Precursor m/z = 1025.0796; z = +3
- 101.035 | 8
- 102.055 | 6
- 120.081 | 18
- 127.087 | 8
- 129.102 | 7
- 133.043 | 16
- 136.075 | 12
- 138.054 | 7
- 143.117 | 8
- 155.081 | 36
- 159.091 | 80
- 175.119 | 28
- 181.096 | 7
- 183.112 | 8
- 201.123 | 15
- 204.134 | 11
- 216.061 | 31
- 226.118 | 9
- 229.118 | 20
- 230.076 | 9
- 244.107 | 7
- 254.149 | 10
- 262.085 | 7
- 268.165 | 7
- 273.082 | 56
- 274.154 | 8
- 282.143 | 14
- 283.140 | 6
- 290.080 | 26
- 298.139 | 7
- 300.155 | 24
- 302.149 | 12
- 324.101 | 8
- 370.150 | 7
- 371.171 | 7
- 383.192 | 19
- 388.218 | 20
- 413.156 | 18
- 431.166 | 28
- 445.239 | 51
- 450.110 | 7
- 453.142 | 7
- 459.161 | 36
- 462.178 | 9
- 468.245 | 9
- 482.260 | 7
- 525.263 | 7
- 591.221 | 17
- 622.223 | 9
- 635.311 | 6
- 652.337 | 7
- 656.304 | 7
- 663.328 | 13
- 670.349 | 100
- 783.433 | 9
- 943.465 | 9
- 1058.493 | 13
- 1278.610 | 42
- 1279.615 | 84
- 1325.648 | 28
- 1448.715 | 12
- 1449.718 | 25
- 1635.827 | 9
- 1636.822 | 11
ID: [Carbamyl]-GDGWYC[Carbamidomethyl]EC[Carbamidomethyl]SPGFC[Carbamidomethyl]EPGLDC[Carbamidomethyl]LPQGPSGK
Confidence: 90%
Could also be: none found
Mods: carbamylation on the N-terminus, carbamidomethylation on C6, carbamidomethylation on C8, carbamidomethylation on C13 and carbamidomethylation on C19
Theoretical neutral mass: 3072.2147 Da
Explained intensity: 69%
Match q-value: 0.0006
Source protein: Uromodulin (Umod, P27590)
Residues: 144-170
Precursor neutral mass: 3072.217 Da
Order taken from the database: C6-E14, P15-L17, P21-Q22, P24-S25, G26-K27
Ion assignments:
- 204.134: y2
- 388.218: y4
- 445.239: y5
- 670.349: y7
- 783.433: y8
- 943.465: y9
- 1058.493: y10
- 1325.648: y13
- 663.328: y13^2
- 101.035: b1
- 216.061: b2
- 273.082: b3
- 459.161: b4
- 622.223: b5
- 129.102: y1-H2O
- 652.337: y7-H2O
- 431.166: a4
- 127.087: int(PG-CO)
- 155.081: int(PG)
- 201.123: int(LD-CO)
- 226.118: int(PQ)
- 229.118: int(LD)
- 244.107: int(GW)
- 262.085: int(C[Carbamidomethyl]E-CO)
- 268.165: int(PGL)
- 283.140: int(PQG)
- 290.080: int(C[Carbamidomethyl]E)
- 302.149: int(PGF)
- 324.101: int(YC[Carbamidomethyl])
- 371.171: int(C[Carbamidomethyl]LP)
- 383.192: int(PGLD)
- 450.110: int(C[Carbamidomethyl]EC[Carbamidomethyl])
- 453.142: int(YC[Carbamidomethyl]E)
- 462.178: int(PGFC[Carbamidomethyl])
- 591.221: int(PGFC[Carbamidomethyl]E)
- 656.304: int(PGLDC[Carbamidomethyl]L)
- 102.055: E immonium
- 120.081: F immonium
- 133.043: C(cam) immonium
- 136.075: Y immonium
- 159.091: W immonium

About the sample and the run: The material is from Rattus norvegicus. Sample details: method: nanoLC-MS/MS, data-dependent acquisition, label-free. Proteins were cut into peptides with trypsin.